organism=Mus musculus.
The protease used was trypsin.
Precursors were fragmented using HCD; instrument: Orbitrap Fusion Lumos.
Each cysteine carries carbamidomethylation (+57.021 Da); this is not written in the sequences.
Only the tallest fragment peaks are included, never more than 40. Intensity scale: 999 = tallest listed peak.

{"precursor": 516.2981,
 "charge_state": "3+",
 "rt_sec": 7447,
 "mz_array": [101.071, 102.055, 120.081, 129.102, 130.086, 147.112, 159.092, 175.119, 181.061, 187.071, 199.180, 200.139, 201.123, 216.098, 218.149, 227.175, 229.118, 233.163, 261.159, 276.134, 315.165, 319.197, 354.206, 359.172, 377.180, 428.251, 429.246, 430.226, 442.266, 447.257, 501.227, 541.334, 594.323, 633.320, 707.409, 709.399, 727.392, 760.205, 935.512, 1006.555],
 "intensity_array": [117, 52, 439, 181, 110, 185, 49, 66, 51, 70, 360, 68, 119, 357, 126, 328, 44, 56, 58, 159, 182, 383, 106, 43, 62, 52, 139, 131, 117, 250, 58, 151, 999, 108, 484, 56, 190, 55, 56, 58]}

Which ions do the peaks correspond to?
147.112 y1
218.149 y2
319.197 y3
447.257 y4
594.323 y5
707.409 y6
354.206 y6++
935.512 y8
1006.555 y9
227.175 b2
442.266 b4
541.334 b5
727.392 b7
129.102 y1-H2O
130.086 y1-NH3
200.139 y2-H2O
201.123 y2-NH3
429.246 y4-H2O
430.226 y4-NH3
199.180 a2
187.071 internal-AD
216.098 internal-SQ
229.118 internal-DI
233.163 internal-LF-CO
261.159 internal-LF
276.134 internal-FQ
315.165 internal-SQV
359.172 internal-FQT-H2O
377.180 internal-FQT
428.251 internal-LSQV
101.071 Imm-Q
120.081 Imm-F

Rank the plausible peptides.
LLSQVADILFQTAK (0.99)

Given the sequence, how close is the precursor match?
Using the theoretical m/z of 516.2995, one obtains an error of -2.7 ppm.

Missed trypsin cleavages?
It has none.